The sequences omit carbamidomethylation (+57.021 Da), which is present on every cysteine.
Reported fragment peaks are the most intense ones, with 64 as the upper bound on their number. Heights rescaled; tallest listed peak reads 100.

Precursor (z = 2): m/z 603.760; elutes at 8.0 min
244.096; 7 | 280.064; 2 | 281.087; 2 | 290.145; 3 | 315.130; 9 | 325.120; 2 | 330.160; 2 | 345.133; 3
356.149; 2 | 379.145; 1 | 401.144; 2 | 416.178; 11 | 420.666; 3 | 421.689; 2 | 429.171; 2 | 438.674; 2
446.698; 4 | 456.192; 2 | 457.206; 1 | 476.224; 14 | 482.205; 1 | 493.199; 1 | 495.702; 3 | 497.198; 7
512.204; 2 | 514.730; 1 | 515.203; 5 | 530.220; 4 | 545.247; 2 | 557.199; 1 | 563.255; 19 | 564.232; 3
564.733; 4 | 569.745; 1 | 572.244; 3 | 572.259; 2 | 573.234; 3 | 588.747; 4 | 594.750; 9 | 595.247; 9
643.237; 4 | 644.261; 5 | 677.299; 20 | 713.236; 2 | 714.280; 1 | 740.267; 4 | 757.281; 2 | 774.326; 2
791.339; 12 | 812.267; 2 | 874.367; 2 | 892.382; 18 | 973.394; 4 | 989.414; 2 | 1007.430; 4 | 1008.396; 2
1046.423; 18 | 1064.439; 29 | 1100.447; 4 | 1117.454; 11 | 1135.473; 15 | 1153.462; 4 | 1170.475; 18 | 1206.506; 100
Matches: {"AAGDTNNSWDR": "99%"}
PTMs: none; Elemental formula: C48H71N17O20; Calculated mass: 1205.5061 Da; Intensity explained: 72%; Neutral mass: 1205.505 Da; Stretches of unproven order: G3-D4, D10-R11
Matched peaks: 290.145 (y2); 315.130 (b4); 416.178 (b5); 446.698 (y7^2); 476.224 (y3); 495.702 (y8-17^2); 512.204 (b6-18); 530.220 (b6); 545.247 (y4-18); 563.255 (y4); 594.750 (precursor-18^2); 595.247 (precursor-17^2); 644.261 (b7); 677.299 (y5); 791.339 (y6); 892.382 (y7); 989.414 (y8-18); 1046.423 (y9-18); 1064.439 (y9); 1117.454 (y10-18); 1135.473 (y10); 1206.506 (precursor)

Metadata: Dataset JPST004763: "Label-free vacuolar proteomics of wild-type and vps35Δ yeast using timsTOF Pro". The specimen is from Saccharomyces cerevisiae. Peptides were generated by digestion with trypsin. Recorded on timsTOF Pro.